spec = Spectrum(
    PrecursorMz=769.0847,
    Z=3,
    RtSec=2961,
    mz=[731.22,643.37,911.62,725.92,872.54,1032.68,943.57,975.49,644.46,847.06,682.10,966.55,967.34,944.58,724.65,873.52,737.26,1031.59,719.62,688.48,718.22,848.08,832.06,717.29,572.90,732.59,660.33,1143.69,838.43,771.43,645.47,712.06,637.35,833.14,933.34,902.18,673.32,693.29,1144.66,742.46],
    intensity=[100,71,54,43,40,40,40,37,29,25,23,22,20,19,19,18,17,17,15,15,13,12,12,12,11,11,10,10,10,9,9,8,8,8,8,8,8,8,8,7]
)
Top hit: DKLQKEYKESLATKPREEI, 99%
PTMs: none; Precursor mass error: -0.1 ppm; Cleavages seen: 10 of 18; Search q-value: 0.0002; Source protein: Threonine--tRNA ligase, cytoplasmic (ths1, P87144); Residues: 31-49; Taxon: Schizosaccharomyces pombe; Observed mass: 2304.232 Da
What each peak is:
731.22 y18+++
643.37 y5
872.54 y7
943.57 y8
975.49 y16++
644.46 y5 isotope
847.06 y14++
682.10 b11++
944.58 y8 isotope
873.52 y7 isotope
1031.59 y17++
832.06 b14++
717.29 b12++
1143.69 y10
771.43 y6
902.18 y15-H2O++
742.46 b6

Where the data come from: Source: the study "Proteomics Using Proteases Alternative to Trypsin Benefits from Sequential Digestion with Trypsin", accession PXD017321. The sample originates from Schizosaccharomyces pombe OY26. Sample conditions: strain: oy26; material: whole cell lysate; extract: in-gel digest with AspN. Proteins were subjected to digestion with Asp-N. Run on LTQ Orbitrap Elite, fragmented with CID. The fragment scans are low resolution (about ±0.5 m/z).